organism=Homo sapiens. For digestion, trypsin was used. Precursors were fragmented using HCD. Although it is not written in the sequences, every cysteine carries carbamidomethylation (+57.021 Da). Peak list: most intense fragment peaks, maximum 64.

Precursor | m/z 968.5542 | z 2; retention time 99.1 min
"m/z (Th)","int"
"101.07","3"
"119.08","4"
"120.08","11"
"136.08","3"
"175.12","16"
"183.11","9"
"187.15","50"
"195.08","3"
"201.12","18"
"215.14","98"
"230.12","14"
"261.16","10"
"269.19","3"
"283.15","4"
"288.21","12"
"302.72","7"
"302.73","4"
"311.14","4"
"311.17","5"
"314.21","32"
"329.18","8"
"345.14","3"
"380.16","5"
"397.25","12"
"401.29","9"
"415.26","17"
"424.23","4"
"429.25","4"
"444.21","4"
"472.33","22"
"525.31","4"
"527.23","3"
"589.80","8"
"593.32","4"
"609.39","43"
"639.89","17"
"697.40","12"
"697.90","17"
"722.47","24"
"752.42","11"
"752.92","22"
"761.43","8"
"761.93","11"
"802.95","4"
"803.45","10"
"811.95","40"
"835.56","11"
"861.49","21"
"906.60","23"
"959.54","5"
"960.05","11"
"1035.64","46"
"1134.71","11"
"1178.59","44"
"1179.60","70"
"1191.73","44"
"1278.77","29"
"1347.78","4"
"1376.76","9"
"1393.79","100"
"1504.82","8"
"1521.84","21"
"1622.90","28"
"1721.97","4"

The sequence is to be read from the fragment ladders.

From precursor m/z 968.5542 and charge 2+, the neutral mass comes to 1935.094 Da.

From a start of water plus a proton (19.018), the y ions read from the C-terminal end:
y1 175.12: +156.10 = R
y2 288.21: +113.09 = L/I
y3 401.29: +113.08 = L/I
y4 472.33: +71.04 = A
y5 609.39: +137.06 = H
y6 722.47: +113.08 = L/I
y7 835.56: +113.09 = L/I
y8 906.60: +71.04 = A
y9 1035.64: +129.04 = E
y10 1134.71: +99.07 = V
y11 1191.73: +57.02 = G
y12 1278.77: +87.04 = S
y13 1393.79: +115.02 = a gap consistent with D
y14 1521.84: +128.05 = Q
y15 1622.90: +101.06 = T
y16 1721.97: +99.07 = V
Spacing between the final y ion and MH+: 214.13 = possibly L/I + T

Start at 1.007 (a proton) and follow the b series from the N-terminus:
b2 215.14: +214.13 = possibly L/I + T
b3 314.21: +99.07 = V
b4 415.26: +101.05 = T

Partial sequence: (214.13 Da)VTQ(115.02 Da)SGVEALLHALLR. L is written for L/I.

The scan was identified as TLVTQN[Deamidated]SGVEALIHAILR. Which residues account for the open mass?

Gap 214.13 -> TL (214.132)
Gap 115.02 -> N[Deamidated] (115.027)
The whole peptide comes to 1935.079 Da, against 1935.094 measured.

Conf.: 99%
Explained peaks:
mz,ion
101.07,imm(Q)
175.12,y1
183.11,int(VT-H2O)
187.15,a2
201.12,int(VT)
215.14,b2
230.12,int(TQ)
288.21,y2
311.17,int(VTQ-H2O)
314.21,b3
329.18,int(VTQ)
345.14,int(TQN[Deamidated])
397.25,b4-H2O
401.29,y3
415.26,b4
444.21,int(VTQN[Deamidated])
472.33,y4
525.31,b5-H2O
609.39,y5
639.89,y12²⁺
697.40,y13²⁺
697.90,y13²⁺ 13C
722.47,y6
752.42,y14-H2O²⁺
752.92,y14-NH3²⁺
761.43,y14²⁺
761.93,y14²⁺ 13C
802.95,y15-H2O²⁺
803.45,y15-NH3²⁺
811.95,y15²⁺
835.56,y7
861.49,y16²⁺
906.60,y8
959.54,prec-H2O²⁺
960.05,prec-NH3²⁺
1035.64,y9
1134.71,y10
1191.73,y11
1278.77,y12
1376.76,y13-NH3
1393.79,y13
1504.82,y14-NH3
1521.84,y14
1622.90,y15
1721.97,y16